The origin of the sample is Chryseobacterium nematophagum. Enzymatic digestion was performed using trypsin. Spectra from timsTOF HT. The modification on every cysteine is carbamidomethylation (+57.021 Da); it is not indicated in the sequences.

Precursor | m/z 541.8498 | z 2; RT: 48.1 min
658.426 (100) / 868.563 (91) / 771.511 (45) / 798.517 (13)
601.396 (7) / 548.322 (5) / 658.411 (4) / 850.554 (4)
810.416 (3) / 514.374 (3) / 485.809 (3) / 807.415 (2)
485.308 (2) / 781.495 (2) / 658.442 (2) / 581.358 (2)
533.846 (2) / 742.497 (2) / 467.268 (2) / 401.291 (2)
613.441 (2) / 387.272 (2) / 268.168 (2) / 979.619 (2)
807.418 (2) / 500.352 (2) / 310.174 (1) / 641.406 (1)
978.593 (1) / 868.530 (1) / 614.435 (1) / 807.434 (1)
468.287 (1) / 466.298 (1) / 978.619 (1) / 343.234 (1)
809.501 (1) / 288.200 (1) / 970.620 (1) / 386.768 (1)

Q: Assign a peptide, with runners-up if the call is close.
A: ITPIGSIILR - very strong

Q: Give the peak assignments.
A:
658.43: y6
868.56: y8
771.51: y7
601.40: y5
850.55: y8-18
514.37: y4
485.81: y9^2 isotope
485.31: y9^2
401.29: y3
268.17: PIG internal
641.41: y6-17
288.20: y2

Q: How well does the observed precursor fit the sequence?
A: The calculated m/z is 541.8502, so the error is -0.8 ppm.